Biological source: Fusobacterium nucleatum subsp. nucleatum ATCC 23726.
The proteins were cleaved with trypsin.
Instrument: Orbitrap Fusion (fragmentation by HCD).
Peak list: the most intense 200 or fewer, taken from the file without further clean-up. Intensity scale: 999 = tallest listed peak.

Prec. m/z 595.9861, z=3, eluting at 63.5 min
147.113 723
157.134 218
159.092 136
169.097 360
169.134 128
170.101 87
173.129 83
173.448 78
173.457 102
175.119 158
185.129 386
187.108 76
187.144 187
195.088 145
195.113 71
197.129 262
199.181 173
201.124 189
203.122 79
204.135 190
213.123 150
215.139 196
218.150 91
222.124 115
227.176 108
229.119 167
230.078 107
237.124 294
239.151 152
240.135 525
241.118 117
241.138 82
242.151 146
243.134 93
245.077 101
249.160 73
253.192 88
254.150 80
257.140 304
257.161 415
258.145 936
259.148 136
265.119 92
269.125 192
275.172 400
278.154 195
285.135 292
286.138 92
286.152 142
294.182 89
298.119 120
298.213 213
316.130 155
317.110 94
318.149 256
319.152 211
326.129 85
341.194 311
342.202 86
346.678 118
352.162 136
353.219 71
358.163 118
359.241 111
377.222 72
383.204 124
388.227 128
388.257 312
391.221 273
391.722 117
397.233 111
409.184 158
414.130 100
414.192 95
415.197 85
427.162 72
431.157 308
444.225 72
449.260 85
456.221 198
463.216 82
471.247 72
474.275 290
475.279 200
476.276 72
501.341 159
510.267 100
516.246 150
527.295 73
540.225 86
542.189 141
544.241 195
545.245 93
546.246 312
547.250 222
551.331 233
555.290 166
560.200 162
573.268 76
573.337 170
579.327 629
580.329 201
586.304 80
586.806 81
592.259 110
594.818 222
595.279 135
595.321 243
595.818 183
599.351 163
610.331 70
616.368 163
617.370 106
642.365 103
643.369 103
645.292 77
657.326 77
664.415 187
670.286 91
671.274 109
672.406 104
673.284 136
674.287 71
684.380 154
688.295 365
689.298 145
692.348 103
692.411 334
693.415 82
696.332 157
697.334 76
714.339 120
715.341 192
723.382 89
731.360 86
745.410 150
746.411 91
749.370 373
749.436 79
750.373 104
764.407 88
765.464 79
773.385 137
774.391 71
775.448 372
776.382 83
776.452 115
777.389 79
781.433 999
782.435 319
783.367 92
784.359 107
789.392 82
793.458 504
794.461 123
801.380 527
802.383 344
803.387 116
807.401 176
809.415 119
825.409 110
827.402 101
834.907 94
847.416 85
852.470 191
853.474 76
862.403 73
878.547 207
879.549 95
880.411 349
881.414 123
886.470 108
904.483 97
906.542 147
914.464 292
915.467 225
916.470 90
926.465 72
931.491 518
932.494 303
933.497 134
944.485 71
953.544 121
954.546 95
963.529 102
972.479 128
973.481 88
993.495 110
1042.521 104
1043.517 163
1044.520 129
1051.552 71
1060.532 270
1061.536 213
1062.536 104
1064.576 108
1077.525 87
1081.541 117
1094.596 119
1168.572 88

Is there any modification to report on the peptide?
No, nothing to report.

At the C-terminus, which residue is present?
Lysine [K].

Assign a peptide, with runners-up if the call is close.
ERPPVITIMGHVDHGK (high)

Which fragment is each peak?
147.113 y1 | 579.327 b5 | 793.458 b7 | 749.370 y7 | 775.448 b7-H2O | 880.411 y8 | 692.411 b6 | 341.194 y3 | 551.331 a5 | 878.547 a8 | 580.329 b5+i | 456.221 y4 | 269.125 b2-NH3 | 204.135 y2 | 664.415 a6 | 555.290 y5 | 409.184 internal GHVD | 906.542 b8 | 286.152 b2 | 352.162 internal HVD | 388.227 b7-H2O²⁺ | 383.204 b3 | 794.461 b7+i | 881.414 y8+i | 1094.596 b10 | 346.678 y6²⁺ | 776.452 b7-H2O+i | 397.233 b7²⁺ | 993.495 y9 | 750.373 y7+i | 692.348 y6 | 879.549 a8+i | 294.182 internal PPV | 723.382 b13²⁺ | 1077.525 y10-NH3 | 731.360 y7-H2O | 326.129 internal MGH | 693.415 b6+i | 765.464 a7 | 187.108 y2-NH3 | 862.403 y8-H2O

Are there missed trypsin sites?
Count: 0.

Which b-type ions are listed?
b2, b3, b5, b6, b7, b8, b10 and b13.

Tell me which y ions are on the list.
y1, y2, y3, y4, y5, y6, y7, y8 and y9.